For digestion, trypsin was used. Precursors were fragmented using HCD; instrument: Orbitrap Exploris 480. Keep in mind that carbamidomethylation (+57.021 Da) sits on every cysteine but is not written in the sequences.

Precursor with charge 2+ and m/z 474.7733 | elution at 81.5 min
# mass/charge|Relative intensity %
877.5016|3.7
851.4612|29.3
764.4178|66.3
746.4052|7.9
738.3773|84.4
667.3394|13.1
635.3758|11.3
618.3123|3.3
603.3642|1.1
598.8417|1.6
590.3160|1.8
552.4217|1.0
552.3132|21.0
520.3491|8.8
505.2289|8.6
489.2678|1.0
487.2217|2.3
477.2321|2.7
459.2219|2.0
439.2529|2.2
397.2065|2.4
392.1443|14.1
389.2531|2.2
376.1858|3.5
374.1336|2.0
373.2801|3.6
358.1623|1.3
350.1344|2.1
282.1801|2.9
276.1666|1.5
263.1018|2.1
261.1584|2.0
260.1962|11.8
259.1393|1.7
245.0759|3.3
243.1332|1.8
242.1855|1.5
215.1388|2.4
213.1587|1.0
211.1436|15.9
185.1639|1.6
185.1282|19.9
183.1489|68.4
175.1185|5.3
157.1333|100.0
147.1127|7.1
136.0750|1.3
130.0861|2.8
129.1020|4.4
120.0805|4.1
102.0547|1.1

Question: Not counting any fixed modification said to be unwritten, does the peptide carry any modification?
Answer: No modifications to list.

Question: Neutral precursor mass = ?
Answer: Mass (neutral) 947.532 Da, computed as (m/z − 1.00728) × 2.

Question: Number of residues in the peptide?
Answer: It has 8 residues.

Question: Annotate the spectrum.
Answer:
m/z 157.1333: a2+
m/z 764.4178: y6+
m/z 185.1282: b2+
m/z 392.1443: int. EDF
m/z 260.1962: y2+
m/z 635.3758: y5+
m/z 520.3491: y4+
m/z 505.2289: int. IEDF
m/z 746.4052: y6-H2O+
m/z 147.1127: y1+
m/z 129.1020: y1-H2O+
m/z 120.0805: immonium F
m/z 877.5016: y7+
m/z 373.2801: y3+
m/z 376.1858: int. DFL
m/z 245.0759: int. ED
m/z 130.0861: y1-NH3+
m/z 215.1388: int. IE-CO
m/z 439.2529: y7++
m/z 263.1018: int. DF
m/z 374.1336: int. EDF-H2O
m/z 261.1584: int. FL
m/z 243.1332: int. IE
m/z 242.1855: y2-H2O+
m/z 358.1623: int. IED
m/z 102.0547: immonium E
m/z 489.2678: int. DFLL

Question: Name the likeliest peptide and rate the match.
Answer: AIEDFLLK (0.98)

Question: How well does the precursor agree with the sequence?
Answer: The m/z calculates to 474.7737, so the error is -0.8 ppm.

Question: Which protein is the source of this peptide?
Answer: Thioredoxin-2 (trxC, A0A6N2T0H9, Bacteroides intestinalis), residues 149 to 156 (shared; other genes: 5).

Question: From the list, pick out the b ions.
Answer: b2.

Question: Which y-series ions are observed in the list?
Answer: y1, y2, y3, y4, y5, y6 and y7.